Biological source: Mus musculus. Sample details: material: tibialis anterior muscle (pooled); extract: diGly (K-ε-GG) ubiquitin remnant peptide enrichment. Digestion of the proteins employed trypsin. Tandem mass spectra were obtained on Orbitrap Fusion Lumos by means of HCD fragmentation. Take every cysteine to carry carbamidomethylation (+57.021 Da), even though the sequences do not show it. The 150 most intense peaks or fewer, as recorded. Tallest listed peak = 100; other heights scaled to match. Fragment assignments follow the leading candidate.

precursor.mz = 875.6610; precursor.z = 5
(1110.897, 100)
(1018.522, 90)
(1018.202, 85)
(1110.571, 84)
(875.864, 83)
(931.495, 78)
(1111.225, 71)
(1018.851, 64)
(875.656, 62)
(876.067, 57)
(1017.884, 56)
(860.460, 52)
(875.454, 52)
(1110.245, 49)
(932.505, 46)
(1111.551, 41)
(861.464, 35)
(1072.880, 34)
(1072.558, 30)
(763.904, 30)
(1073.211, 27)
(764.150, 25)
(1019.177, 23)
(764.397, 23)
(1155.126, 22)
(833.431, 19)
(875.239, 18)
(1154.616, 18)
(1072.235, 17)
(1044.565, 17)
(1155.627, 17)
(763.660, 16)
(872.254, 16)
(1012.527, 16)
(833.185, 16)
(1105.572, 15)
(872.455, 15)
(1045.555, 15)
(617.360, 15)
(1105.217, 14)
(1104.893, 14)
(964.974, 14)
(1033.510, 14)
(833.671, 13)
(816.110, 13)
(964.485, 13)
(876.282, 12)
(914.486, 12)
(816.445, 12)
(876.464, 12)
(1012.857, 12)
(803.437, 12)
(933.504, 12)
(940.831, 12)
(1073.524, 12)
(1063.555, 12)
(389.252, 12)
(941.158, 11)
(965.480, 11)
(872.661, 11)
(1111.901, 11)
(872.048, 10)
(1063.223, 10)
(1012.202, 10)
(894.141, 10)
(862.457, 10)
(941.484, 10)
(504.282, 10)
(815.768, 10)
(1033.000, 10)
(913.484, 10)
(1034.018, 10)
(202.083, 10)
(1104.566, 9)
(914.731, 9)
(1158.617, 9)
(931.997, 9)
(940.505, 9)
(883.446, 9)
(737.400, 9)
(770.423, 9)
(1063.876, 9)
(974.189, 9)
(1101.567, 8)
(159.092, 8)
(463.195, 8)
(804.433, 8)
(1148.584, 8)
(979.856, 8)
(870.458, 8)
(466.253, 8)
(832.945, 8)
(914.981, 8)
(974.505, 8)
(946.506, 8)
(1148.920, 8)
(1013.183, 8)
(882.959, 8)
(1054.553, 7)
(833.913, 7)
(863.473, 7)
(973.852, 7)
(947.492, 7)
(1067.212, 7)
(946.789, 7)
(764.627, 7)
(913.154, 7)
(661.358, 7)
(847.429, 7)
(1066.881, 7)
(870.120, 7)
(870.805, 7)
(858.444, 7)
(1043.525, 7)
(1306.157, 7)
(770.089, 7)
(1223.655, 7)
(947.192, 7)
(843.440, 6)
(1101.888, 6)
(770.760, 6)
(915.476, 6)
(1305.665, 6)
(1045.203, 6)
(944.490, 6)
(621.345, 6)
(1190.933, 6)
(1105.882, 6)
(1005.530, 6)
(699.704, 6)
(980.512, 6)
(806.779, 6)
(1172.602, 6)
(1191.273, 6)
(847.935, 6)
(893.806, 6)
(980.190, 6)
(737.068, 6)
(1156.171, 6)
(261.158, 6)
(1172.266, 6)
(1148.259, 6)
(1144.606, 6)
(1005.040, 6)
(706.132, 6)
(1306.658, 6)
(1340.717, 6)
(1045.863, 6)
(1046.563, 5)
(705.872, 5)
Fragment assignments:
* 261.158 = y2 +NK
* 389.252 = y3 +K
* 504.282 = y4 +D
* 617.360 = y5 +L
* 803.437 = y6 +W
* 860.460 = y7 +G
* 931.495 = y8 +A
* 466.253 = y8(2+)
* 1044.565 = y9 +I
* 1158.617 = y10 +N
* 661.358 = y11(2+) +Y
* 847.429 = y15(2+)
* 882.959 = y16(2+) +A
* 964.485 = y17(2+) +Y
* 1033.000 = y18(2+) +H
* 883.446 = y23(3+)
* 202.083 = b2 +SN
* 463.195 = b4 +NF
* 944.490 = b8
* 1305.665 = b23(2+)
* 870.805 = b23(3+)
* 1018.522 = b28(3+)
* 1172.266 = b32(3+)
* 843.440 = y7-NH3
* 914.486 = y8-NH3
* 1073.524 = y19-H2O(2+)
* 872.048 = precursor-H2O(5+)
* 872.254 = precursor-NH3(5+)
* 875.656 = precursor(5+)
* 159.092 = imm. W
* 847.935 = y15(2+) 13C
* 861.464 = y7 13C
* 872.455 = precursor-NH3(5+) 13C
* 872.661 = precursor-NH3(5+) 13C2
* 875.864 = precursor(5+) 13C
* 876.067 = precursor(5+) 13C2
* 932.505 = y8 13C
* 933.504 = y8 13C2
* 1018.851 = b28(3+) 13C
* 1019.177 = b28(3+) 13C2
* 1033.510 = y18(2+) 13C
* 1034.018 = y18(2+) 13C2
* 1172.602 = b32(3+) 13C
* 1306.157 = b23(2+) 13C
* 1306.658 = b23(2+) 13C2
Proposed peptides:
  SNNFQKPKPTKGKAEAHFSLVHYAGTVDYNIAGWLDKNK (prob. 90%)
Theoretical neutral mass: 4373.2345 Da
Precursor error: +7.8 ppm
Matched intensity: 37%
Protein's organism: Mus musculus